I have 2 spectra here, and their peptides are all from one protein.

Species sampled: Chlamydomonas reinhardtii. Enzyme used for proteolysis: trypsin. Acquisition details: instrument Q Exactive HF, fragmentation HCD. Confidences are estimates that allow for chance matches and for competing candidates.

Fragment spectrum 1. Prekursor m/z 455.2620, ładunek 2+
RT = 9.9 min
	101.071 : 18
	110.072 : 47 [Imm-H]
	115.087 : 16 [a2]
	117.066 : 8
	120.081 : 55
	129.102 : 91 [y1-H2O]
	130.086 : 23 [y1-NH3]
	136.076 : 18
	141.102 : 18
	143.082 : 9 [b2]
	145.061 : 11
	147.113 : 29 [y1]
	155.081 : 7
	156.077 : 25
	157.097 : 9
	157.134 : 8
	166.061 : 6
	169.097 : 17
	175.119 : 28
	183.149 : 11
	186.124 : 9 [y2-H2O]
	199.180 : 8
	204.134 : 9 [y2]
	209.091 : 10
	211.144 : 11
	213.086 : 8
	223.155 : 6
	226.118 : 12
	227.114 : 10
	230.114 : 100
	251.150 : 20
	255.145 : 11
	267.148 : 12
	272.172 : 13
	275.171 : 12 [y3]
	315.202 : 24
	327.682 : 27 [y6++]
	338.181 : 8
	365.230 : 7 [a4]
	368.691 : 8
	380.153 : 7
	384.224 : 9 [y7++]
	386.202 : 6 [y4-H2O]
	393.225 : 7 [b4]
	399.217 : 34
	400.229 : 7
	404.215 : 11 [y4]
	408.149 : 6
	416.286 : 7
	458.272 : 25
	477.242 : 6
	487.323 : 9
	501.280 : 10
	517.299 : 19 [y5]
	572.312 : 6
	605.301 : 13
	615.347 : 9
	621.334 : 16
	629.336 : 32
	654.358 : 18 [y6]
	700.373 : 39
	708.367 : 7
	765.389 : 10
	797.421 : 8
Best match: AALHLEAGK
How sure: 99%
Could also be: none close

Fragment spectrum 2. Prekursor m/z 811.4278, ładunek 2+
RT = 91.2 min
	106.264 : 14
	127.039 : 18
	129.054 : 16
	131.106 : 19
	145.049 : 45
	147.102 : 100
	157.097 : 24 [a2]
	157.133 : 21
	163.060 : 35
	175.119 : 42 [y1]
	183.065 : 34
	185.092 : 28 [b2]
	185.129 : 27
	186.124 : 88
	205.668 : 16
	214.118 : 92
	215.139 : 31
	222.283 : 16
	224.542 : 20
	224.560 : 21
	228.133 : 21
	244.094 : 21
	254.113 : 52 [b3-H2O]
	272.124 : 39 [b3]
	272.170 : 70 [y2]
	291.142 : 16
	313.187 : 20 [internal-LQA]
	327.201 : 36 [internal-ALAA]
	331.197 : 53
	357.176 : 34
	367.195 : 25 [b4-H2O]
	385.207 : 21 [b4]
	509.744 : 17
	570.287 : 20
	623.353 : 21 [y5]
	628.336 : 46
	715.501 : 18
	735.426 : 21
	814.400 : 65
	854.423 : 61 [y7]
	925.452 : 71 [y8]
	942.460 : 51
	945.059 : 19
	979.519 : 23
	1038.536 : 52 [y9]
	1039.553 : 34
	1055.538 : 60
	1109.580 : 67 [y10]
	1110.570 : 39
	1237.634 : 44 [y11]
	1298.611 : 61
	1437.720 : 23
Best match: SPSLQALAAC[Carbamidomethyl]HTLPR
How sure: 99%
Could also be: none close

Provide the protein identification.
Cilia- and flagella-associated protein 46 (CFAP46, A8ICS9).